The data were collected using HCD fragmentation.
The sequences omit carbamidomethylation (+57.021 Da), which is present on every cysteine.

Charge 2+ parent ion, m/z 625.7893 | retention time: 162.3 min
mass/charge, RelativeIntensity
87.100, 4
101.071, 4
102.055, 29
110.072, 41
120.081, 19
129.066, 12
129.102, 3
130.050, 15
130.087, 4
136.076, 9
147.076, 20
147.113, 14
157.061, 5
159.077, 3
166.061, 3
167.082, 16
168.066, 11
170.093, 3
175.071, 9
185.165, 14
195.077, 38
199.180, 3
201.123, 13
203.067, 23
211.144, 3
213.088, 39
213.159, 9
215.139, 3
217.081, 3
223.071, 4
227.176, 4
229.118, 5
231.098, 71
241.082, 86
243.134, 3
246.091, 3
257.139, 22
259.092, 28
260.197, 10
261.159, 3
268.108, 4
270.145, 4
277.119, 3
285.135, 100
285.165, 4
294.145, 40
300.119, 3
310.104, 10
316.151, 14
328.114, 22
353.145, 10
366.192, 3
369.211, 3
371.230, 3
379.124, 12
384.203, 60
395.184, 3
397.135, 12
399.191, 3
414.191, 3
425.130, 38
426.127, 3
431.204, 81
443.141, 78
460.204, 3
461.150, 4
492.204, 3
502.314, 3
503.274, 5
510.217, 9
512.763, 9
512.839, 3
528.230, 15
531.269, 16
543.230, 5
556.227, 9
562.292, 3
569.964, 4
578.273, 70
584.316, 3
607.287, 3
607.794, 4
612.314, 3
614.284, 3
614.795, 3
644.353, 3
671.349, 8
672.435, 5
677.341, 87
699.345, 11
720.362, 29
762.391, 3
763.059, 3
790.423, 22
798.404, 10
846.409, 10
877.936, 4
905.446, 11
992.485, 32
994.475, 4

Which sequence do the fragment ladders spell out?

The precursor m/z of 625.7893 at charge 2+ translates to a neutral mass of 1249.564 Da.

y ions: C-terminus first, starting mass water plus a proton (19.018):
y1 147.076: +128.058 = Q
y2 294.145: +147.069 = F
y3 431.204: +137.059 = H
y4 578.273: +147.069 = F
y5 677.341: +99.068 = V
y6 790.423: +113.082 = L/I
y7 905.446: +115.023 = D
y8 992.485: +87.039 = S
Spacing between the final y ion and MH+: 258.09 = possibly E + E

Reading from the N-terminal end, the b series starts at a proton (1.007):
b2 259.092: +258.085 = possibly E + E
b4 461.150: +202.058 = a gap (could be A + M, or D + S, in either order)

Sequence with mass gaps: {258.085}SDLVFHFQ. I and L are not distinguished.

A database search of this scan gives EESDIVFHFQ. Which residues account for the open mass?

258.085 = EE (calculated 258.085)
Peptide mass: 1249.562 Da (calculated).

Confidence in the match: high, 99%
Assignments:
285.135  internal-FH
677.341  y5
241.082  b2-H2O
431.204  y3
443.141  b4-H2O
231.098  a2
578.273  y4
384.203  internal-VFH
110.072  imm H
294.145  y2
992.485  y8
102.055  a1
259.092  b2
203.067  internal-SD
790.423  y6
257.139  internal-FH-CO
328.114  b3-H2O
147.076  y1
120.081  imm F
531.269  internal-VFHF
130.050  y1-NH3
185.165  internal-IV-CO
316.151  internal-SDI
201.123  internal-DI-CO
129.066  y1-H2O
905.446  y7
556.227  b5-H2O
175.071  internal-SD-CO
213.159  internal-IV
229.118  internal-DI
101.071  imm Q
461.150  b4
217.081  internal-ES
277.119  y2-NH3